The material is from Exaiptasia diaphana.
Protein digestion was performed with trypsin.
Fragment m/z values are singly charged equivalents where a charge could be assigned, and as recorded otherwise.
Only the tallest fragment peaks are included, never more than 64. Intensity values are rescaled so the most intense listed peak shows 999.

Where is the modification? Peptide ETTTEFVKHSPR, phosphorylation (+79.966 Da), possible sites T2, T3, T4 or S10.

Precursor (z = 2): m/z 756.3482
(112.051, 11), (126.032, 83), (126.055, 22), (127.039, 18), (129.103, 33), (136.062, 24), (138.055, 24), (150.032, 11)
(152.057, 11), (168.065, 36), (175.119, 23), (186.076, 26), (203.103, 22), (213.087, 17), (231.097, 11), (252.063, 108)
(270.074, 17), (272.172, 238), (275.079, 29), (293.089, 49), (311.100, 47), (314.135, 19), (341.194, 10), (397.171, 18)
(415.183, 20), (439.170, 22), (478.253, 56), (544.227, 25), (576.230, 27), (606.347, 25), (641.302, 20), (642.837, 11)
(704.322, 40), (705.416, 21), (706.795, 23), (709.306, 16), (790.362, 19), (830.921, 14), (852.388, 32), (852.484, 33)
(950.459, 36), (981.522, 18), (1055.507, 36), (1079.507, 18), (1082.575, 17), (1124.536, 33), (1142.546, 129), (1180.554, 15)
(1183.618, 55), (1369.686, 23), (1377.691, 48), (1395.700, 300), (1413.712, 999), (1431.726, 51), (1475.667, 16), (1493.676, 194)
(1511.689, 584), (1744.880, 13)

Putting the modification on S10 matches y4 at 576.230, y5 at 704.322 and y7 at 950.459; putting it on T4 does not. The observation of y4 at 576.230, y5 at 704.322 and y7 at 950.459 is consistent with S10 and inconsistent with T3. A fit to y4 at 576.230, y5 at 704.322 and y7 at 950.459 is obtained with S10 and not with T2. The answer is S10, corresponding to ETTTEFVKHS(ph)PR.

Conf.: 0.99
What each peak is: 175.119: y1 | 203.103: a2 | 213.087: b2-18 | 231.097: b2 | 272.172: y2 | 314.135: b3-18 | 341.194: y3-98 | 415.183: b4-18 | 439.170: y3 | 478.253: y4-98 | 544.227: b5-18 | 576.230: y4 | 606.347: y5-98 | 641.302: y10^2 | 642.837: y11-98^2 | 704.322: y5 | 705.416: y6-98 | 709.306: b6 | 790.362: b7-18 | 852.484: y7-98 | 950.459: y7 | 981.522: y8-98 | 1055.507: b9-18 | 1079.507: y8 | 1082.575: y9-98 | 1142.546: b10-98 | 1180.554: y9 | 1183.618: y10-98 | 1511.689: prec